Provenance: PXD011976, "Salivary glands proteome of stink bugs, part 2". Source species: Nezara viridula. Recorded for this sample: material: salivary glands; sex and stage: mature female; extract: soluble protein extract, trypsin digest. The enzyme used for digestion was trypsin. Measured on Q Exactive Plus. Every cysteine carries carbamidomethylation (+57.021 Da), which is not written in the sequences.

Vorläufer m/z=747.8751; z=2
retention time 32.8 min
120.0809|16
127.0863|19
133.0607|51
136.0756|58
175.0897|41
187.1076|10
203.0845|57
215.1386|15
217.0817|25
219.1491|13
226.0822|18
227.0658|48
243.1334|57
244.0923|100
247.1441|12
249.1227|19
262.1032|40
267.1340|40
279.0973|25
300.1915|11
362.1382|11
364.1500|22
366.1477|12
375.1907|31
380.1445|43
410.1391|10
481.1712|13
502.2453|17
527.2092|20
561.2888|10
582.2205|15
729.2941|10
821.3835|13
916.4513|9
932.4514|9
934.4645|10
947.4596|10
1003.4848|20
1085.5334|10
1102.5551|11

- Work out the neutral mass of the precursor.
  (m/z − 1.00728) × 2 = 1493.736 Da.

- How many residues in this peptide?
  14 residues in total.

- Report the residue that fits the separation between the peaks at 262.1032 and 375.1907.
  Here the gap is 113.0875, a match for leucine or isoleucine (L/I) with its residue mass of 113.0841.

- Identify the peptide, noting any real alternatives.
  * VFQSTGNSISVIEN (prob. 0.99)

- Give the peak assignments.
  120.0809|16 [immonium F]
127.0863|19 [?]
133.0607|51 [y1]
136.0756|58 [?]
175.0897|41 [?]
187.1076|10 [?]
203.0845|57 [?]
215.1386|15 [?]
217.0817|25 [?]
219.1491|13 [a2]
226.0822|18 [?]
227.0658|48 [?]
243.1334|57 [?]
244.0923|100 [y2-H2O]
247.1441|12 [b2]
249.1227|19 [?]
262.1032|40 [y2]
267.1340|40 [?]
279.0973|25 [?]
300.1915|11 [internal ISV]
362.1382|11 [?]
364.1500|22 [?]
366.1477|12 [?]
375.1907|31 [y3]
380.1445|43 [?]
410.1391|10 [?]
481.1712|13 [?]
502.2453|17 [?]
527.2092|20 [?]
561.2888|10 [y5]
582.2205|15 [?]
729.2941|10 [?]
821.3835|13 [b8]
916.4513|9 [b9-H2O]
932.4514|9 [?]
934.4645|10 [b9]
947.4596|10 [?]
1003.4848|20 [b10-H2O]
1085.5334|10 [?]
1102.5551|11 [b11-H2O]

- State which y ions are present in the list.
  y1, y2, y3 and y5.